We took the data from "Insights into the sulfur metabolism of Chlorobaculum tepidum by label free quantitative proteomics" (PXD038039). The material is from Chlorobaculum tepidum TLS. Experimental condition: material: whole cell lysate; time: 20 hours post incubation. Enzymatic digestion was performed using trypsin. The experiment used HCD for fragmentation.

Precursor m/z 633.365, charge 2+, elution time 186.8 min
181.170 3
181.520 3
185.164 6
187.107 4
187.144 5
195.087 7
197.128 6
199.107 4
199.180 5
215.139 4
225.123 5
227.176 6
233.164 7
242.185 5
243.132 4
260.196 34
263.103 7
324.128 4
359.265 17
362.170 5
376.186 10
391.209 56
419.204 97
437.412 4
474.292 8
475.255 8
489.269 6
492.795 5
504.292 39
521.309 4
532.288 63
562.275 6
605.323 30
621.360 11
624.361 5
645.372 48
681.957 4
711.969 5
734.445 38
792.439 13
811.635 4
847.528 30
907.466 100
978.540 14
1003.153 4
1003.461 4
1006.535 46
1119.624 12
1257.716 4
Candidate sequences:
* [Gln->pyro-Glu]-QLGHILFDVLK - 0.99
Modified residues: cyclisation to pyroglutamate on the N-terminus
Share of listed intensity explained: 86%
Bond coverage: 9 of 10
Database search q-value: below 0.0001
From protein: DNA polymerase I (polA, Q8KBW5)
Protein positions: 605-615
Organism: Chlorobaculum tepidum
Observed mass: 1264.715 Da
Order taken from the database: Q1-L2
Identified fragments:
181.170 3 unassigned
181.520 3 unassigned
185.164 6 unassigned
187.107 4 unassigned
187.144 5 unassigned
195.087 7 internal GH
197.128 6 a2
199.107 4 unassigned
199.180 5 internal IL-CO
215.139 4 unassigned
225.123 5 b2
227.176 6 internal IL
233.164 7 unassigned
242.185 5 y2-H2O
243.132 4 unassigned
260.196 34 y2
263.103 7 internal FD
324.128 4 unassigned
359.265 17 y3
362.170 5 internal FDV
376.186 10 internal LFD
391.209 56 a4
419.204 97 b4
437.412 4 unassigned
474.292 8 y4
475.255 8 internal LFDV
489.269 6 internal ILFD
492.795 5 y8(2+)
504.292 39 a5
521.309 4 y9(2+)
532.288 63 b5
562.275 6 unassigned
605.323 30 unassigned
621.360 11 y5
624.361 5 precursor-H2O(2+)
645.372 48 b6
681.957 4 unassigned
711.969 5 unassigned
734.445 38 y6
792.439 13 b7
811.635 4 unassigned
847.528 30 y7
907.466 100 b8
978.540 14 a9
1003.153 4 unassigned
1003.461 4 unassigned
1006.535 46 b9
1119.624 12 b10
1257.716 4 unassigned